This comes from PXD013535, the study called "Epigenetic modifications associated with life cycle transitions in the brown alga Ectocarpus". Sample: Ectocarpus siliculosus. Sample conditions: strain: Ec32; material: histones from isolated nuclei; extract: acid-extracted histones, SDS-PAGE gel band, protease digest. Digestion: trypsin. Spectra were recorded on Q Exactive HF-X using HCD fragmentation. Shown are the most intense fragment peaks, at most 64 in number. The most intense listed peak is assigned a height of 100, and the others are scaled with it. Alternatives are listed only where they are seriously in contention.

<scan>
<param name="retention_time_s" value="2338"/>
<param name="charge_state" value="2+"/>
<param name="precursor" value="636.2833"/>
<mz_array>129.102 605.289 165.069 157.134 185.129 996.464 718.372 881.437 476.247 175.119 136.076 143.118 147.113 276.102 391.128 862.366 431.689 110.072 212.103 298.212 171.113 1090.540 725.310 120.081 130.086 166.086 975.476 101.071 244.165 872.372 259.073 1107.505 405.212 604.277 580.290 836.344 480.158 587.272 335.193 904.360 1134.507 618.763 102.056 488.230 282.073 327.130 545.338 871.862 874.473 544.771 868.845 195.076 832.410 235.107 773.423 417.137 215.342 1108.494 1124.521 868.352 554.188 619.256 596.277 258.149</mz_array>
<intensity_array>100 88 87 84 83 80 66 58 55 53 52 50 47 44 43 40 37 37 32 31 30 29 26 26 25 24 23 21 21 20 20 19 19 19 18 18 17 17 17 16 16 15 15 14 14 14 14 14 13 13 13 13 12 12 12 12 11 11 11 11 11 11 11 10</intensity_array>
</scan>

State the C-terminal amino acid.
Arginine (R).

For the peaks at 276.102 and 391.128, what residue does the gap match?
The gap amounts to 115.026; the matching residue is aspartate (D) at residue mass 115.027.

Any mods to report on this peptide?
Yes, the following: oxidation on M1.

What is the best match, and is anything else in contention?
M(ox)QDYLEATER (firm, 99%)

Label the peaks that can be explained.
175.119 is y1; 405.212 is y3; 476.247 is y4; 605.289 is y5; 718.372 is y6; 881.437 is y7; 996.464 is y8; 1124.521 is y9; 276.102 is b2; 391.128 is b3; 554.188 is b4; 1107.505 is y9-NH3; 212.103 is b2-CH4SO; 259.073 is b2-NH3; 327.130 is b3-CH4SO; 101.071 is imm Q; 102.056 is imm E; 136.076 is imm Y

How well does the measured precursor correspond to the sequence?
The theoretical m/z is 636.2823, which gives an error of +1.6 ppm.

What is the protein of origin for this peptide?
Aconitate hydratase (ACO, D7FQN5), residues 278 to 287.

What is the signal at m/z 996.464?
The signal at m/z 996.464 is annotated y8: the last 8 residues (DYLEATER), charge 1+.